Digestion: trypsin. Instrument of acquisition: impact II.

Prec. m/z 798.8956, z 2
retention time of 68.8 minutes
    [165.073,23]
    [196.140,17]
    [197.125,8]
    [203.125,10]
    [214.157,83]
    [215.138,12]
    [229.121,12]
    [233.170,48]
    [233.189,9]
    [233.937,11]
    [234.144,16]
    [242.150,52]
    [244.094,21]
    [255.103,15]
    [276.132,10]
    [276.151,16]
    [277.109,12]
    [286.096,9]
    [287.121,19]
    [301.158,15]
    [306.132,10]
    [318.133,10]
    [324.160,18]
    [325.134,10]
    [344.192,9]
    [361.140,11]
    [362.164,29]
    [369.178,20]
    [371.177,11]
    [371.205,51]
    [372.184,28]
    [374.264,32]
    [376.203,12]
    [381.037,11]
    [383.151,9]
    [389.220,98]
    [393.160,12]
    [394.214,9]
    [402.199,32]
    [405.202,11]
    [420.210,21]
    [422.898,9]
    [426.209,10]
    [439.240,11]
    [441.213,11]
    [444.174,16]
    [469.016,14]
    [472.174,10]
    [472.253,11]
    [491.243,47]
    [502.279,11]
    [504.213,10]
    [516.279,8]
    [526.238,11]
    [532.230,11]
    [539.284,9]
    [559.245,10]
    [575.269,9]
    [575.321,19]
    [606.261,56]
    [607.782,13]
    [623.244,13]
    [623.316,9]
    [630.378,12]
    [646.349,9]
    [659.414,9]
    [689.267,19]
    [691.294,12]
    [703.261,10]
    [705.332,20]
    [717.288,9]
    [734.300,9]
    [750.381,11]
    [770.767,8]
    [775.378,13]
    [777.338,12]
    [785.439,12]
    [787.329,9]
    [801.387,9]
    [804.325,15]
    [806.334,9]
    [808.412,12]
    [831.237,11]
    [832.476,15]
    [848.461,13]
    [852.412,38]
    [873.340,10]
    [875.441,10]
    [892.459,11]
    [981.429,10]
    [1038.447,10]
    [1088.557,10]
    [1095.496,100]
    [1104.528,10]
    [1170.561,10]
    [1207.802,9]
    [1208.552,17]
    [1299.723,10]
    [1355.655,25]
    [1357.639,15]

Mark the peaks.
234.144 -> y2 +SK, 420.210 -> y4 +EG, 491.243 -> y5 +A, 705.332 -> y7 +VD, 852.412 -> y8 +F, 1095.496 -> y11 +GGE, 1355.655 -> y13 +FI, 242.150 -> b2 +QL, 389.220 -> b3 +F, 892.459 -> b8, 402.199 -> y4-18, 371.205 -> b3-18, 875.441 -> b8-17, 1088.557 -> b10-18, 214.157 -> a2, 244.094 -> int GGE

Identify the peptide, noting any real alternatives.
QLFIGGEFVDAEGSK
Estimated confidence: 99%

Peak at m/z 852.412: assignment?
m/z 852.412 represents y8, namely the last 8 residues (FVDAEGSK), charge 1+.

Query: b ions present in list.
b2, b3 and b8.

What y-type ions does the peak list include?
y2, y4, y5, y7, y8, y11 and y13.

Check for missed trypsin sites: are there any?
Zero.